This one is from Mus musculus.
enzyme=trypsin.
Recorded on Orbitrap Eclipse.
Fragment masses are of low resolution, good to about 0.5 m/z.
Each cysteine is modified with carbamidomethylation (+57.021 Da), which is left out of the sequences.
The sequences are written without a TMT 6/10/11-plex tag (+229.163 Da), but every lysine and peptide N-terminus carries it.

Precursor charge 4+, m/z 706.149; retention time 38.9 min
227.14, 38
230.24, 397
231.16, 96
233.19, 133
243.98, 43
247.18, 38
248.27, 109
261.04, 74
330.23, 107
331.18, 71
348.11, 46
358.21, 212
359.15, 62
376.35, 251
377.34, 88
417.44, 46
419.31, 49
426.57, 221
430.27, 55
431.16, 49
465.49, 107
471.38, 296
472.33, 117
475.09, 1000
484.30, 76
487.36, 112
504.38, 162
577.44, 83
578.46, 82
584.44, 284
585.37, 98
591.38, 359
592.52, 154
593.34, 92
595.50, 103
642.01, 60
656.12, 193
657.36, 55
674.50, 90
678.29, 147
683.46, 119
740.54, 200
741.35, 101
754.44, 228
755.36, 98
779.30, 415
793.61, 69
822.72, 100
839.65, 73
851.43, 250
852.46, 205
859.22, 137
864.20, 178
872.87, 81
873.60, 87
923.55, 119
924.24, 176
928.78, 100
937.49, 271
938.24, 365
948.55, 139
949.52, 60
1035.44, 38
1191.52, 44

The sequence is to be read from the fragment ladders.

With a charge of 4+, the precursor at m/z 706.149 amounts to 2820.567 Da as a neutral molecule.

Stepping through the y ions from the C-terminus, beginning from water plus a proton (19.018):
y1 376.35: +357.33 = K(+229.16)
y2 504.38: +128.03 = Q
y3 591.38: +87.00 = S
y4 754.44: +163.06 = Y
y5 851.43: +96.99 = P
y6 948.55: +97.12 = P
From the final y ion to the whole peptide (MH+): 1873.02 = a gap of unknown composition

b ions, from the N-terminus, starting at a proton (1.007):
b1 358.21: +357.20 = Q with the terminal +229.16
b2 471.38: +113.17 = L/I
b3 584.44: +113.06 = L/I
b4 683.46: +99.02 = V
b5 740.54: +57.08 = G
b6 839.65: +99.11 = V

Between the cleavages of b 839.65 and y 948.55, by the precursor mass: 1034.38 = a gap of unknown composition

These steps get as far as QLLVGV[gap 1034.38]PPYSQK, leaving the gaps open. Leu and Ile weigh the same, so both are written L.

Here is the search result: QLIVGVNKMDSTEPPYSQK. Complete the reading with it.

Gap 1034.38 -> NK[TMT6plex]MDSTE (1034.491)
Calculated mass 2820.566 Da; observed 2820.567 Da.

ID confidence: very high
Fragment matches:
330.23 a1
358.21 b1
359.15 b1+i
376.35 y1
377.34 y1+i
471.38 b2
472.33 b2+i
475.09 y6²⁺
487.36 y2-NH3
504.38 y2
584.44 b3
585.37 b3+i
591.38 y3
592.52 y3+i
656.12 b8²⁺
683.46 b4
740.54 b5
741.35 b5+i
754.44 y4
755.36 y4+i
779.30 b10²⁺
822.72 b11²⁺
839.65 b6
851.43 y5
864.20 b12-H2O²⁺
872.87 b12²⁺
928.78 b13-H2O²⁺
937.49 b13²⁺
948.55 y6
949.52 y6+i